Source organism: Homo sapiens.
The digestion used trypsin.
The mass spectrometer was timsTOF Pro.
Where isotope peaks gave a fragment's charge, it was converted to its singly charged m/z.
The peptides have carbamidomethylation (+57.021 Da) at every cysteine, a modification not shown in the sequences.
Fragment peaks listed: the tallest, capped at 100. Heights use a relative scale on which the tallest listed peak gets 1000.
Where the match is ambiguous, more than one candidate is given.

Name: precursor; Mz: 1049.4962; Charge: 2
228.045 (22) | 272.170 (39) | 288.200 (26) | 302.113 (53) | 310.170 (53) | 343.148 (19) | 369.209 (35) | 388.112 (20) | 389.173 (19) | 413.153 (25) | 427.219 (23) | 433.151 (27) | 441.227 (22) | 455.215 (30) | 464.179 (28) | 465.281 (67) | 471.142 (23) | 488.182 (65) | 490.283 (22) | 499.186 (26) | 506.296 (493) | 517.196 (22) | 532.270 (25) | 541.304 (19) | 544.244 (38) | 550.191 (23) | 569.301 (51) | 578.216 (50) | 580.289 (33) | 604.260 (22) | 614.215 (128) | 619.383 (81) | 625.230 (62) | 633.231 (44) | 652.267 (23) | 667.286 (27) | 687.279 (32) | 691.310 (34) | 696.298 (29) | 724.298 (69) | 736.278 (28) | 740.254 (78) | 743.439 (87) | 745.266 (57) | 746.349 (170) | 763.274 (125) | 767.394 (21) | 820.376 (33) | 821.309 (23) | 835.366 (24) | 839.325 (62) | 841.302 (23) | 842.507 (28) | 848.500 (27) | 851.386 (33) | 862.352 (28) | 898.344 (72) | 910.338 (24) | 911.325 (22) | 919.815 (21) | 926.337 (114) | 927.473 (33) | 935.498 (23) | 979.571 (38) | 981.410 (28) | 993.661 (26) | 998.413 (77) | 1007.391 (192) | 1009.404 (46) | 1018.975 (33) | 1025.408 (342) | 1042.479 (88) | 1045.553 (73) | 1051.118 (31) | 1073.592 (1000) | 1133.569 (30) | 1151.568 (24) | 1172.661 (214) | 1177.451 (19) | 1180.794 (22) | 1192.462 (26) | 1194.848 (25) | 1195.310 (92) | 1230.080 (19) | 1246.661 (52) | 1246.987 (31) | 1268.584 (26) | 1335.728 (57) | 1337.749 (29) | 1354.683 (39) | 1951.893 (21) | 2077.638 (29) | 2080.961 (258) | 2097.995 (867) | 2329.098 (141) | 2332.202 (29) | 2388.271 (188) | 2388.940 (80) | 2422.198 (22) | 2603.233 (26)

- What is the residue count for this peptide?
  18 amino acid residues.

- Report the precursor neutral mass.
  2096.978 Da = 2 × (m/z − 1.00728).

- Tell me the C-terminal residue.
  Residue: lysine (K).

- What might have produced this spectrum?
  WDGEGSMYVPEDLLPVYK [very high, 98%]

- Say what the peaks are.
  b2	302.113
int PEDL	455.215
b4	488.182
y4	506.296
b6-H2O	614.215
y5	619.383
b7-H2O	745.266
b7	763.274
a8	898.344
b8	926.337
b9-H2O	1007.391
b9	1025.408
y9	1073.592
y10	1172.661
y11	1335.728
b17	1951.893
prec	2097.995

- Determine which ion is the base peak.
  It is y9 at m/z 1073.592: the last 9 residues (PEDLLPVYK), charge 1+.

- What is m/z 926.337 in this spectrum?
  The ion b8 gives the peak at m/z 926.337; it corresponds to the first 8 residues (WDGEGSMY), charge 1+.